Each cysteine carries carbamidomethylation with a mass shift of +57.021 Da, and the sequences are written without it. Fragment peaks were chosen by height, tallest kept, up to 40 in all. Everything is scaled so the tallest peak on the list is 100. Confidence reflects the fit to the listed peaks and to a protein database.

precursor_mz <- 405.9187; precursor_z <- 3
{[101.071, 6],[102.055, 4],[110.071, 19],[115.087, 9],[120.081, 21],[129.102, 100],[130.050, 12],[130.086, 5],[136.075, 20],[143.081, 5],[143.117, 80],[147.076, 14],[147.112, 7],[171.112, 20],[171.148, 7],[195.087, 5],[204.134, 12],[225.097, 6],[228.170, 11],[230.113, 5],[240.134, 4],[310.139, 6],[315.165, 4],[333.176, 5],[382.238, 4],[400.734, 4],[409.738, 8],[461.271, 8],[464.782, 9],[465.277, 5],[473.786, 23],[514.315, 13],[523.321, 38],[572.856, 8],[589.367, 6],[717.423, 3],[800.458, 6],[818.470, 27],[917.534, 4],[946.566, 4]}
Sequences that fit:
1. AVVKTQKKEGK (prob. 99%)
Modifications: none | Chemical formula: C53H98N16O16 | Monoisotopic mass: 1214.7347 Da | Intensity explained: 76% | Cleavages seen: 10 of 10 | Protein: Histone H2B type 1-A (H2BC1, Q96A08) | Protein positions: 19-29
Interpreted peaks: 129.102 y1-H2O | 143.117 a2 | 523.321 y9 2+ | 818.470 y7 | 473.786 y8 2+ | 171.112 b2 | 514.315 y9-H2O 2+ | 204.134 y2 | 228.170 int VK | 464.782 y8-H2O 2+ | 409.738 y7 2+ | 572.856 y10 2+ | 461.271 y4 | 147.112 y1 | 800.458 y7-H2O | 101.071 Imm-Q | 589.367 y5 | 465.277 y8-NH3 2+ | 230.113 int TQ | 333.176 y3 | 130.086 y1-NH3 | 102.055 Imm-E | 382.238 y10 3+ | 315.165 y3-H2O | 400.734 y7-H2O 2+ | 946.566 y8 | 717.423 y6

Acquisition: The sample material stems from Homo sapiens. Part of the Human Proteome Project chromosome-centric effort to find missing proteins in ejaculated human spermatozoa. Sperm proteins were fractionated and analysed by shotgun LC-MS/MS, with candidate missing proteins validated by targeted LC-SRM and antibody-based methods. The protease used was trypsin. Fragmentation | HCD.